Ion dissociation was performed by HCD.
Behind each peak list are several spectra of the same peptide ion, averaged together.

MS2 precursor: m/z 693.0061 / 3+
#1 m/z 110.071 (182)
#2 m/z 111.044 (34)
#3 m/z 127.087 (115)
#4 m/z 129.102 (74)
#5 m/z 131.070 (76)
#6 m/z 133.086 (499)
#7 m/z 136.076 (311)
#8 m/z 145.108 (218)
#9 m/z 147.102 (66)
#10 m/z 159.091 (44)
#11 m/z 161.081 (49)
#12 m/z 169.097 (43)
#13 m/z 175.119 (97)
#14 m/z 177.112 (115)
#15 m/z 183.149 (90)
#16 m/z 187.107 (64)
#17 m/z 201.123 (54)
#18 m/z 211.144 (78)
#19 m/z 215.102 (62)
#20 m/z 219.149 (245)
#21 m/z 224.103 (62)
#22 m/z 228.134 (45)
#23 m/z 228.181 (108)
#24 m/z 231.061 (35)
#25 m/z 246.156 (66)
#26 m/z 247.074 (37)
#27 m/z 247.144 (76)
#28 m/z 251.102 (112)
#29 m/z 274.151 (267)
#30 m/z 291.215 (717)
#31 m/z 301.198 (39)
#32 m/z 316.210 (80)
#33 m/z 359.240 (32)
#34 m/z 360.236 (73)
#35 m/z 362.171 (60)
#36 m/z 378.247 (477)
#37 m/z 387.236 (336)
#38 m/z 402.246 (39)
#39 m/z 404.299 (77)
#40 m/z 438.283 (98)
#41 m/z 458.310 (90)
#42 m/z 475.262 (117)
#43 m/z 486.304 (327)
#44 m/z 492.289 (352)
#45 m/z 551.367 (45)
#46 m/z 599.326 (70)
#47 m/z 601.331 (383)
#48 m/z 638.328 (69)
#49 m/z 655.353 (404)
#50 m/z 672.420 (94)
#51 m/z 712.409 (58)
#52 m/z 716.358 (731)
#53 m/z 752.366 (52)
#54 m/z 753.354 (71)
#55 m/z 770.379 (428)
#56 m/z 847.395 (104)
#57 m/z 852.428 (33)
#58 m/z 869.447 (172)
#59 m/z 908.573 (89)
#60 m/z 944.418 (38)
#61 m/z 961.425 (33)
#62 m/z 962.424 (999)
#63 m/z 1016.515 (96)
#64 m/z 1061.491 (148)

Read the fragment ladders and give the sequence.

The precursor, m/z 693.0061 with charge state 3+, has neutral mass 2075.996 Da.

For the y series, read from the C-terminus and start from water plus a proton (19.018):
y1 291.215: +272.197 = K(+144.10)
y2 378.247: +87.032 = S
y3 492.289: +114.042 = N
y4 655.353: +163.064 = Y
y5 770.379: +115.026 = D
y6 869.447: +99.068 = V
y7 1016.515: +147.068 = F
Last y -> MH+ (whole peptide): 1060.49 = a stretch that the mass alone does not identify

Starting from a proton (1.007), the b series reads from the N-terminus:
b1 274.151: +273.144 = E with the terminal +144.10
b2 387.236: +113.085 = L/I
b3 486.304: +99.068 = V
b4 601.331: +115.027 = D
b5 716.358: +115.027 = D
b6 847.395: +131.037 = M
b7 962.424: +115.029 = D
b8 1061.491: +99.067 = V

The peptide in the match is [iTRAQ4plex]-ELVDDMDVFVDYNSK[iTRAQ4plex], at 2075.997 Da by calculation. The masses do not tell L from I, so that choice is not read from the ladders.

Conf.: very high, 99%
Matched peaks: 136.076 imm. Y; 145.108 intact tag; 187.107 int(VD-28); 215.102 int(VD); 219.149 int(VF-28); 231.061 int(DD); 246.156 a1; 247.074 int(DM); 247.144 int(VF); 274.151 b1; 291.215 y1; 359.240 a2; 360.236 y2-18; 362.171 int(DVF); 378.247 y2; 387.236 b2; 458.310 a3; 475.262 y3-17; 486.304 b3; 492.289 y3; 601.331 b4; 638.328 y4-17; 655.353 y4; 716.358 b5; 752.366 y5-18; 753.354 y5-17; 770.379 y5; 847.395 b6; 852.428 y6-17; 869.447 y6; 944.418 b7-18; 962.424 b7; 1016.515 y7; 1061.491 b8